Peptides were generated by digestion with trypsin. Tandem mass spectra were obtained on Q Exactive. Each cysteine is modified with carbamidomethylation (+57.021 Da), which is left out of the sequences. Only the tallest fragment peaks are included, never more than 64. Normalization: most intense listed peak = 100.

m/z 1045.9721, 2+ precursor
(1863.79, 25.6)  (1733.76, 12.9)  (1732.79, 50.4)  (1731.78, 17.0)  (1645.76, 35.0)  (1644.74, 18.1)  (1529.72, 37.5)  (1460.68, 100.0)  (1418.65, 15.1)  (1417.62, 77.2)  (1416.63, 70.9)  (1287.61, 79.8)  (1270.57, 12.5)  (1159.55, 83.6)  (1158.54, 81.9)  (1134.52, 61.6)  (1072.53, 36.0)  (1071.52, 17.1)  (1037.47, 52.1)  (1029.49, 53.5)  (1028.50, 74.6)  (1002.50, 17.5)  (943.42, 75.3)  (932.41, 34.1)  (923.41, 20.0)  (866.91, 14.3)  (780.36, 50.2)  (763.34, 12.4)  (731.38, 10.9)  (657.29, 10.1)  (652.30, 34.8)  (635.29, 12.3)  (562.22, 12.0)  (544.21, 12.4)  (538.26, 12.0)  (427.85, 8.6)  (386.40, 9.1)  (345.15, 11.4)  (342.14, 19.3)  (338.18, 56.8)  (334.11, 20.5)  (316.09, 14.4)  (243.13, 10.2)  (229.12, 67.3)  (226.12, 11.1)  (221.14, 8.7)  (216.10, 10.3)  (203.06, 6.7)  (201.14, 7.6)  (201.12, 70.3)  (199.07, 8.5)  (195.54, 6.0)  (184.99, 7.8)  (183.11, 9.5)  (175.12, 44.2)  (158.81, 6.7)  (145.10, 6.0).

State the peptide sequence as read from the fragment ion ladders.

Precursor m/z = 1045.9721, charge = 2+, neutral mass = 2089.930 Da.

Reading the y ions from the C-terminus, with water plus a proton (19.018) as the start:
y1 175.12: +156.10 = R
y2 338.18: +163.06 = Y
y4 538.26: +200.08 = a gap, perhaps A + E
y5 652.30: +114.04 = N
y6 780.36: +128.06 = Q
y7 943.42: +163.06 = Y
y8 1071.52: +128.10 = K
y9 1158.54: +87.02 = S
y11 1416.63: +258.09 = possibly E + E
y12 1529.72: +113.09 = L/I
y13 1644.74: +115.02 = D
y14 1731.78: +87.04 = S
The whole peptide (MH+) lies 359.16 above the last y ion, matching a gap that this step does not resolve

Stepping through the b ions from the N-terminus, beginning from a proton (1.007):
b2 229.12: +228.11 = a gap, perhaps D + L/I, or E + V, or M + P
b? 562.22: +333.10 = a gap, perhaps M(+15.99) + W

b 229.12 plus y 1731.78 differs from the neutral mass plus two protons by 131.04 = M

From these steps alone: (228.11 Da)MSDL(258.09 Da)SKYQN(200.08 Da)YR. L = Leu or Ile.

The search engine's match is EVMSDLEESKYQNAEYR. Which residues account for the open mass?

Gap 228.11 -> EV (228.111)
Gap 258.09 -> EE (258.085)
Gap 200.08 -> AE (200.080)
The peptide's calculated mass is 2089.926 Da.

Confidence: very high
Fragment matches:
175.12: y1
201.12: a2
203.06: int SD
229.12: b2
243.13: int LE
316.09: int MSD-H2O
334.11: int MSD
338.18: y2
342.14: b3-H2O
538.26: y4
544.21: b5-H2O
562.22: b5
635.29: y10-H2O^2
652.30: y5
657.29: b6-H2O
763.34: y6-NH3
780.36: y6
923.41: y15-NH3^2
943.42: y7
1037.47: precursor-NH3^2
1071.52: y8
1158.54: y9
1159.55: y9 13C
1270.57: y10-NH3
1287.61: y10
1416.63: y11
1417.62: y11 13C
1529.72: y12
1644.74: y13
1731.78: y14